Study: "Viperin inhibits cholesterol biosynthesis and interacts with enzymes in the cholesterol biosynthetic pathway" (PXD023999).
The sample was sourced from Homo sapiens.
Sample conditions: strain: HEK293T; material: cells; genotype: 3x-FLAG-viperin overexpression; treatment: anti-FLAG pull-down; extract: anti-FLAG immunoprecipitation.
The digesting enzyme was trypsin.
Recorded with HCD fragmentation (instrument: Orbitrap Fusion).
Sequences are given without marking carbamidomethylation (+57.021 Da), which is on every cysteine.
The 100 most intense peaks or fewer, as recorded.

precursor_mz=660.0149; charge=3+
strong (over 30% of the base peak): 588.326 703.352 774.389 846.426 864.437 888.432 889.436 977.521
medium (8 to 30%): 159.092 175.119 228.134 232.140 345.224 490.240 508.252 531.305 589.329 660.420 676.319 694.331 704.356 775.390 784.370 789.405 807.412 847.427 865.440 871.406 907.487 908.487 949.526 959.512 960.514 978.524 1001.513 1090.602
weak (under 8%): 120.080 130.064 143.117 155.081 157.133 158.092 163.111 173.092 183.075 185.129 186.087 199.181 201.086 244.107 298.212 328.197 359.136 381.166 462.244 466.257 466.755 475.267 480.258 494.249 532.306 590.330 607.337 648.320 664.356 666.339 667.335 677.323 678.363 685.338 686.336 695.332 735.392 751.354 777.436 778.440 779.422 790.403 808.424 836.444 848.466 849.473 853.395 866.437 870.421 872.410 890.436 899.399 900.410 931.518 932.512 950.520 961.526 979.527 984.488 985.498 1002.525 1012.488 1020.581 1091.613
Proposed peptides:
#1 EALGHWLGLLNADGWIGR (prob. 0.99)
PTMs: none
Chemical formula: C91H136N26O24
Precursor mass error: +0.4 ppm
Explained intensity: 83%
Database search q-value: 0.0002
Protein's organism: Homo sapiens
Observed mass: 1977.023 Da
Stretches of unproven order: E1-A2, L3-H5
Fragment annotation: 157.133 -> internal AL-CO, 158.092 -> y1-NH3, 159.092 -> immonium W, 173.092 -> a2, 175.119 -> y1, 183.075 -> b2-H2O, 185.129 -> internal AL, 186.087 -> internal NA, 201.086 -> b2, 228.134 -> internal LN, 232.140 -> y2, 244.107 -> internal GW, 328.197 -> y3-NH3, 345.224 -> y3, 359.136 -> internal DGW, 381.166 -> internal GHW, 480.258 -> b9-H2O^2, 490.240 -> b5-H2O, 494.249 -> internal LGHW, 508.252 -> b5, 531.305 -> y4, 532.306 -> y4 M+1, 588.326 -> y5, 589.329 -> y5 M+1, 590.330 -> y5 M+2, 666.339 -> a6, 676.319 -> b6-H2O, 677.323 -> b6-H2O M+1, 685.338 -> y6-H2O, 694.331 -> b6, 695.332 -> b6 M+1, 703.352 -> y6, 704.356 -> y6 M+1, 774.389 -> y7, 775.390 -> y7 M+1, 779.422 -> a7, 789.405 -> b7-H2O, 790.403 -> b7-H2O M+1, 807.412 -> b7, 836.444 -> a8, 846.426 -> b8-H2O, 847.427 -> b8-H2O M+1, 864.437 -> b8, 865.440 -> b8 M+1, 866.437 -> b8 M+2, 870.421 -> y8-H2O, 871.406 -> y8-NH3, 872.410 -> y8-NH3 M+1, 888.432 -> y8, 889.436 -> y8 M+1, 890.436 -> y8 M+2, 949.526 -> a9, 959.512 -> b9-H2O, 960.514 -> b9-H2O M+1, 977.521 -> b9, 978.524 -> b9 M+1, 979.527 -> b9 M+2, 984.488 -> y9-NH3, 985.498 -> y9-NH3 M+1, 1001.513 -> y9, 1002.525 -> y9 M+1, 1090.602 -> b10, 1091.613 -> b10 M+1